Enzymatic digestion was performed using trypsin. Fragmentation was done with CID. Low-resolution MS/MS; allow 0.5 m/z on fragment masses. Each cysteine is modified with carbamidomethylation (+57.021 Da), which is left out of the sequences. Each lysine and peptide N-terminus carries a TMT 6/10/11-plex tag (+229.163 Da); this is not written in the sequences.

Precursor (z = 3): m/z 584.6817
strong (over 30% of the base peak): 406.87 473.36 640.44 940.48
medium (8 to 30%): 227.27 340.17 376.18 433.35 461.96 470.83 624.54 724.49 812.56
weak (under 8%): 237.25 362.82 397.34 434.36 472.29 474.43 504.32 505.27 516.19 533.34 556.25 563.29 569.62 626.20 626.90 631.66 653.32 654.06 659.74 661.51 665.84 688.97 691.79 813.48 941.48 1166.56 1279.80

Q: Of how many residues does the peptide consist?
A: 12 residues.

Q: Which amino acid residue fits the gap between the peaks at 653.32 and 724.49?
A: Subtraction gives 71.17, which matches the residue mass of alanine (A) (71.04).

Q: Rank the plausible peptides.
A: PNVLASEPEIPK [0.99]

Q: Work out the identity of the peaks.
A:
* 237.25 = y2++
* 376.18 = y1
* 397.34 = b6-H2O++
* 461.96 = b7-H2O++
* 470.83 = b7++
* 473.36 = y2
* 474.43 = y2 isotope
* 640.44 = b10++
* 653.32 = b4
* 688.97 = b11++
* 724.49 = b5
* 812.56 = y5
* 813.48 = y5 isotope
* 940.48 = b7
* 1166.56 = b9
* 1279.80 = b10

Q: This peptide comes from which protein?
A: Adenylate kinase 2, mitochondrial (Ak2, Q9WTP6, Mus musculus), residues 3 to 14.